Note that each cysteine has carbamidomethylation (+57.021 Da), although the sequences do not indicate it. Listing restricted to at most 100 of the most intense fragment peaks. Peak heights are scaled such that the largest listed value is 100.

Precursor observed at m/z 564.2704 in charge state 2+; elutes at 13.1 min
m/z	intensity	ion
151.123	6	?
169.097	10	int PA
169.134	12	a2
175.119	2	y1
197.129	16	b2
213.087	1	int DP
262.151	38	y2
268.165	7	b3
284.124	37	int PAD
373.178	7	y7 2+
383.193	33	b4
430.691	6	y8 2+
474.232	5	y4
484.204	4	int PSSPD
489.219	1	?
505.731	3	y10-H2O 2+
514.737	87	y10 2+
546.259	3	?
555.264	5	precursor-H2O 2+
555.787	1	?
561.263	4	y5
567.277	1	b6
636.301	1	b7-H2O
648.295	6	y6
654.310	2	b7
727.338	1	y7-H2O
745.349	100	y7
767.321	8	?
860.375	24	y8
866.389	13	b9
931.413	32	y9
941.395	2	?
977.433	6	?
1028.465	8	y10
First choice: VPADPSSPDSR, probability 99%
Chemical formula: C46H74N14O19
Precursor error: +0.7 ppm
Taxon: Toxoplasma gondii
Precursor neutral mass: 1126.526 Da
Residues the ladder does not order: P8-D9

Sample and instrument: This one is from Toxoplasma gondii ME49. Proximity-labelling proteomics in Toxoplasma gondii to map protein neighbourhoods of the inner conoid. CF5-TurboID samples were compared with cytosolic TurboID controls, and N- and C-terminal ICAT TurboID fusions were compared with matching controls, with two to three biological replicates each. Sample details: extract: streptavidin enrichment of biotinylated proteins, in-gel tryptic digest. The digestion used trypsin.